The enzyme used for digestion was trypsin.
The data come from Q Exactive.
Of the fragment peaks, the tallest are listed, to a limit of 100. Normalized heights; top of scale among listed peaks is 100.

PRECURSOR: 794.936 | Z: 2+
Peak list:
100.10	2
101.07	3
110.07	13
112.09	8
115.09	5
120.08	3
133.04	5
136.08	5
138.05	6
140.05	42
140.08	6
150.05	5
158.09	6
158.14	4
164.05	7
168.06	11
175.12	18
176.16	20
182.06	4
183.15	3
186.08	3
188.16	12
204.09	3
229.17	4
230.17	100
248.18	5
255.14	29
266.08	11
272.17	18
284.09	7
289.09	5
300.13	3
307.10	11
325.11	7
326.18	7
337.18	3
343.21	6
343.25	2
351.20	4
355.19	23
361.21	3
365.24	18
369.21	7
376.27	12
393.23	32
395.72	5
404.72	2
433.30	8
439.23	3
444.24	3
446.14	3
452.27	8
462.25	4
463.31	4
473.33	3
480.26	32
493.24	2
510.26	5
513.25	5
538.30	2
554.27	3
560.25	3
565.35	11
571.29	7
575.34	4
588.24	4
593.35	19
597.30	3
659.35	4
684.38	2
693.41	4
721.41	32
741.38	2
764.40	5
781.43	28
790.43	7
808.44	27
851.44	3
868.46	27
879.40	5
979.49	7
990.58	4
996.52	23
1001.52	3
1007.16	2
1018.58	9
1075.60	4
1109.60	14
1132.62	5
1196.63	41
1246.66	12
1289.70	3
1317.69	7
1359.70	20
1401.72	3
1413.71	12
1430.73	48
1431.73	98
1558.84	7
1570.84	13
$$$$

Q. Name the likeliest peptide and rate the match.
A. (tmt)-YSIQSPLGGNAPR - 99%

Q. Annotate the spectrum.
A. 101.07 immonium Q, 112.09 immonium R-NH3, 136.08 immonium Y, 158.09 y1-NH3, 175.12 y1, 230.17 tag ion, 255.14 y2-NH3, 272.17 y2, 300.13 GGNA internal, 326.18 y3-NH3, 343.21 y3, 365.24 a1, 393.23 b1, 439.23 PLGGN internal, 452.27 a2, 462.25 b2-H2O, 480.26 b2, 510.26 PLGGNA internal, 565.35 a3, 571.29 y6, 575.34 b3-H2O, 593.35 b3, 684.38 y7, 693.41 a4, 721.41 b4, 764.40 y8-NH3, 781.43 y8, 790.43 b5-H2O, 808.44 b5, 851.44 y9-NH3, 868.46 y9, 979.49 y10-NH3, 990.58 a7, 996.52 y10, 1018.58 b7, 1075.60 b8, 1109.60 y11, 1132.62 b9, 1196.63 y12, 1246.66 b10, 1289.70 a11, 1317.69 b11

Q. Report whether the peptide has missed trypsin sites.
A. None.

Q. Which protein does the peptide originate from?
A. Thyroglobulin type-1 domain-containing protein (NEMVEDRAFT_v1g85161, A7RL42), residues 78 to 90.